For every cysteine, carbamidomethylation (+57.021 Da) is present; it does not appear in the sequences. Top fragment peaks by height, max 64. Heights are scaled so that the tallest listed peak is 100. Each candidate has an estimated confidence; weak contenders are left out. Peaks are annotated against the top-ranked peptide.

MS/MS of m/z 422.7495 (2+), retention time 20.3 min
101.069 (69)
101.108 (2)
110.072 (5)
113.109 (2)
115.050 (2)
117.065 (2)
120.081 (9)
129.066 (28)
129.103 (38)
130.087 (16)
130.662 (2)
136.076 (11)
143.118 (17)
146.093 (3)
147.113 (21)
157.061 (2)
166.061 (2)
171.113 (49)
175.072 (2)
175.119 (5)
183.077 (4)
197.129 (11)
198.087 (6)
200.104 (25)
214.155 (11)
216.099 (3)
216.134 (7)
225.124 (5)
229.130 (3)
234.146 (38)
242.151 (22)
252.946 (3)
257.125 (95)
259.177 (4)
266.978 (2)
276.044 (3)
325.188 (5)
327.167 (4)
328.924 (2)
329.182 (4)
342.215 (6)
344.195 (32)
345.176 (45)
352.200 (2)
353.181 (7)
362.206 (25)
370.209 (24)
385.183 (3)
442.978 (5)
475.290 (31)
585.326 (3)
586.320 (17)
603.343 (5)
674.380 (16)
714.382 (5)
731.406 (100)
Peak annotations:
immonium K: 101.108
internal GA: 129.066
y1-H2O: 129.103
y1-NH3: 130.087
a2: 143.118
y1: 147.113
b2: 171.113
internal QS-H2O: 198.087
internal AQ: 200.104
a3: 214.155
internal QS: 216.099
y2-H2O: 216.134
y2: 234.146
b3: 242.151
internal GAQ: 257.125
y6-NH3^2: 329.182
a4: 342.215
y3-H2O: 344.195
y3-NH3: 345.176
b4-H2O: 352.200
b4-NH3: 353.181
y3: 362.206
b4: 370.209
y4: 475.290
y5-NH3: 586.320
y5: 603.343
y6: 674.380
y7-NH3: 714.382
y7: 731.406
Top hit: IGAQIQSK
Reliability: 99%
PTMs: none; Mass error: +3.6 ppm; Protein: Nitroreductase (FUT82_13830, A0A0B7GQ26)

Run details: Conditions of this sample: material: cell pellet. Proteolysis was carried out with trypsin. Spectra from Q Exactive.